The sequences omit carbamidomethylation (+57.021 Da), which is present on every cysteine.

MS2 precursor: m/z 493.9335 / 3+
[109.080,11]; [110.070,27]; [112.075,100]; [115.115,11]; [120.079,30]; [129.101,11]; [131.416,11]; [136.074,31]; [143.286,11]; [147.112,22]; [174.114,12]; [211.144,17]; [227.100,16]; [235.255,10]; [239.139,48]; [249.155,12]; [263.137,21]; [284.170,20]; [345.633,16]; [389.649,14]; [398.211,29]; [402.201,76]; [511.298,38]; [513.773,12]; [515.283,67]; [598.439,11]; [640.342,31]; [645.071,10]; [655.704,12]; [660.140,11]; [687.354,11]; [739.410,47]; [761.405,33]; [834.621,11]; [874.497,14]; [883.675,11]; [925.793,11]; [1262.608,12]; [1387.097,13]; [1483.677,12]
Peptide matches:
* [Acetyl]-PVYIPEVELNHK	firm, 99%
Elemental formula: C69H106N16O20 | Theoretical neutral mass: 1478.7769 Da | Mass error: +1.2 ppm | Matched intensity: 65% | Protein: E3 ubiquitin/ISG15 ligase TRIM25 (TRIM25, Q14258) | Species: Homo sapiens | Precursor neutral mass: 1478.779 Da | Residues the ladder does not order: P1-V2, P5-E6
What each peak is: 110.070: immonium H; 112.075: a1; 129.101: y1-H2O; 136.074: immonium Y; 147.112: y1; 211.144: a2; 227.100: int PE; 239.139: b2; 263.137: int VY; 284.170: y2; 398.211: y3; 402.201: b3; 511.298: y4; 515.283: b4; 640.342: y5; 739.410: y6

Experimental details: The biological material was derived from Homo sapiens. Digestion was done with trypsin. Acquired with HCD fragmentation.